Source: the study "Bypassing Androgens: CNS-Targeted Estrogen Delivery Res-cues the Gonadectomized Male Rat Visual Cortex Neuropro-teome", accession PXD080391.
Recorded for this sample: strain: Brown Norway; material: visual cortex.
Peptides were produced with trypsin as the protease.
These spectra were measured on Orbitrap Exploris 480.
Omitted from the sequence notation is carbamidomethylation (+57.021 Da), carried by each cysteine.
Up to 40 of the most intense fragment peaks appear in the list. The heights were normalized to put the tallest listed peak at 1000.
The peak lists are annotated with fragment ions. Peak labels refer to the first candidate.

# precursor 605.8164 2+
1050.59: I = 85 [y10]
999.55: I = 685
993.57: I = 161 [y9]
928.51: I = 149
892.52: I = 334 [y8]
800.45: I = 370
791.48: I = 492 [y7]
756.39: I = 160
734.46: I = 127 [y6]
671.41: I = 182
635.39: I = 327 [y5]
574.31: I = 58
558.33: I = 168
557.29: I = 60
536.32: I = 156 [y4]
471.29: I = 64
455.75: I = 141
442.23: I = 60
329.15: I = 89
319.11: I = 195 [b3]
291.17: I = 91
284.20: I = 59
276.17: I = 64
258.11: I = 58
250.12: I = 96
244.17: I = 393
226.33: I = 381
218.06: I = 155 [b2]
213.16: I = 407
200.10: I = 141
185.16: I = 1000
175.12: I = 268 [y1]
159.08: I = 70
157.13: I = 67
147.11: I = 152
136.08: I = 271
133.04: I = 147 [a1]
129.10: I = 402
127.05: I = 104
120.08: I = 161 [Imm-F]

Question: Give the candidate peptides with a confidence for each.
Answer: CGTTGVVTFIR, confident
Likely interfering peptide: VIAQELSNLPK [z=2] - y1 147.11, b2 213.16, y2 244.17, b3 284.20, y4 471.29, y5 558.33, y6 671.41, y7 800.45, y8 928.51, y9 999.55